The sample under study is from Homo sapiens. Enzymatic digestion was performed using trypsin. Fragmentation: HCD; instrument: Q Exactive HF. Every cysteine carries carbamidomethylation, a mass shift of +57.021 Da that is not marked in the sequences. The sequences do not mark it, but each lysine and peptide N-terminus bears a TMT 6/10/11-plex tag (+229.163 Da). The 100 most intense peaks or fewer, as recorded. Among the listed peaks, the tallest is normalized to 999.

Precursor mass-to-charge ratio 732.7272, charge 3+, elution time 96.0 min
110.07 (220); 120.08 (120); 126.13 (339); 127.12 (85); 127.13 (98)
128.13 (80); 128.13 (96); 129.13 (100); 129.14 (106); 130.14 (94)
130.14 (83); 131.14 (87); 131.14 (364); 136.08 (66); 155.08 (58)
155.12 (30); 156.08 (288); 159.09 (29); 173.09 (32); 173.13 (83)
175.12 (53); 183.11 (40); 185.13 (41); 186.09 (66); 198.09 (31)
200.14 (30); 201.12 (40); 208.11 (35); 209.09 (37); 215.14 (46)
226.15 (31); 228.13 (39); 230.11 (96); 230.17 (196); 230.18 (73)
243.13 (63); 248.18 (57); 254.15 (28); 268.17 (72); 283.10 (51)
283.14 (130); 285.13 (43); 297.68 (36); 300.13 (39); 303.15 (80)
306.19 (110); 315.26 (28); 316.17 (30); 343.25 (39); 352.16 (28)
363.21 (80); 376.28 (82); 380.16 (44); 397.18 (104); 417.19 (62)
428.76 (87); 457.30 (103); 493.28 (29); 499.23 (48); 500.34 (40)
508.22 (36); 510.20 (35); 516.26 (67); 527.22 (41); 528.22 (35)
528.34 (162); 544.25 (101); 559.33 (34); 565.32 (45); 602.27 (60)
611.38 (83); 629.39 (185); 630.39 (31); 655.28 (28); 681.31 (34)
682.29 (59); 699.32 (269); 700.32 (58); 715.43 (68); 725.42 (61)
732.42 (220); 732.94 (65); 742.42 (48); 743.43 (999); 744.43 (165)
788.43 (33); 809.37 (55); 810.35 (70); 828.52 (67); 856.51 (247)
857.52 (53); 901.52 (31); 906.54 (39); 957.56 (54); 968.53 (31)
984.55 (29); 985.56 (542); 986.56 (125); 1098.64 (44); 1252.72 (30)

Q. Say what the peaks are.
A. {"156.08": "y1", "303.15": "y2", "417.19": "y3", "602.27": "y5", "699.32": "y6", "343.25": "b1", "457.30": "b2", "528.34": "b3", "629.39": "b4", "743.43": "b5", "856.51": "b6", "985.56": "b7", "1098.64": "b8", "285.13": "y2-18", "682.29": "y6-17", "810.35": "y7-17", "611.38": "b4-18", "725.42": "b5-18", "968.53": "b7-17", "1252.72": "b10-18", "315.26": "a1", "500.34": "a3", "715.43": "a5", "828.52": "a6", "957.56": "a7", "155.08": "int PG", "173.09": "int AT", "173.13": "int TV-28", "183.11": "int TV-18", "185.13": "int LA", "186.09": "int NA", "200.14": "int NI-28", "201.12": "int TV", "215.14": "int IE-28", "228.13": "int NI", "243.13": "int IE", "283.14": "int QPG", "300.13": "int GQN", "397.18": "int PGQN", "544.25": "int PGQNF", "110.07": "immonium H", "120.08": "immonium F", "230.17": "whole tag", "126.13": "reporter", "127.12": "reporter", "127.13": "reporter", "128.13": "reporter", "128.13": "reporter", "129.13": "reporter", "129.14": "reporter", "130.14": "reporter", "130.14": "reporter", "131.14": "reporter", "131.14": "reporter", "630.39": "b4+i", "700.32": "y6+i", "744.43": "b5+i", "857.52": "b6+i", "986.56": "b7+i"}

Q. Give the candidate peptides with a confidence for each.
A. LNATNIELATVQPGQNFH - 0.99

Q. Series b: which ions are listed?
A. b1, b2, b3, b4, b5, b6, b7 and b8.

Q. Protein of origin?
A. Proteasome subunit alpha type-5 (PSMA5, P28066), residues 210 to 227.

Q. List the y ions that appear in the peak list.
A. y1, y2, y3, y5 and y6.